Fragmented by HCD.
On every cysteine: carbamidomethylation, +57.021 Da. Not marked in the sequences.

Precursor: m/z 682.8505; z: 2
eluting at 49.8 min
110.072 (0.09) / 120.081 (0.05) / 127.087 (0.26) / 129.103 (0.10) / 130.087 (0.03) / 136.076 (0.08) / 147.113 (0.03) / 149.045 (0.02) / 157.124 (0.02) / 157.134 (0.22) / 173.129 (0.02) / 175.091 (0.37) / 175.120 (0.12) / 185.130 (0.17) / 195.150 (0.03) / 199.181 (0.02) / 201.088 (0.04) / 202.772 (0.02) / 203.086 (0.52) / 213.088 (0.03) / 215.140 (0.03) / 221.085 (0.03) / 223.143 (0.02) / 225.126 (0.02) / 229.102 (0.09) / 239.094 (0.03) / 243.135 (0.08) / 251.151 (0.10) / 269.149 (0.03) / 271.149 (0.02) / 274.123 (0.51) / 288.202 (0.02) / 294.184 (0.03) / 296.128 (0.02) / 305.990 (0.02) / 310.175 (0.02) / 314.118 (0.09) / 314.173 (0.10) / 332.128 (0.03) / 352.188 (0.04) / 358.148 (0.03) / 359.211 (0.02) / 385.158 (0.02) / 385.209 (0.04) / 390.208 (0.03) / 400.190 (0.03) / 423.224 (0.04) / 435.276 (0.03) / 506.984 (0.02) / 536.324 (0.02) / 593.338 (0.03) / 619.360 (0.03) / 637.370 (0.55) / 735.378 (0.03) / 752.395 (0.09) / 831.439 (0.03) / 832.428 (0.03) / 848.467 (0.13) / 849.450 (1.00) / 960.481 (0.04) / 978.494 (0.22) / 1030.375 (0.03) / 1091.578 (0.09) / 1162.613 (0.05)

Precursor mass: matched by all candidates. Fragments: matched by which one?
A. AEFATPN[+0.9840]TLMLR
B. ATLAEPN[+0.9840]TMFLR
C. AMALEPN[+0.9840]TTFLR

AMALEPN[+0.9840]TTFLR, listed as C. For the b and y ions, the match counts are 4 for A, 3 for B and 12 for C.

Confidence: 0.99
Fragment assignments:
m/z 120.081: immonium F
m/z 157.134: int AL-CO
m/z 175.091: a2
m/z 175.120: y1
m/z 185.130: int AL
m/z 203.086: b2
m/z 213.088: int PN[+0.9840]
m/z 215.140: int LE-CO
m/z 225.126: int LE-H2O
m/z 243.135: int LE
m/z 274.123: b3
m/z 288.202: y2
m/z 314.173: int ALE
m/z 435.276: y3
m/z 536.324: y4
m/z 619.360: y5-H2O
m/z 637.370: y5
m/z 752.395: y6
m/z 831.439: y7-H2O
m/z 832.428: y7-NH3
m/z 849.450: y7
m/z 960.481: y8-H2O
m/z 978.494: y8
m/z 1091.578: y9
m/z 1162.613: y10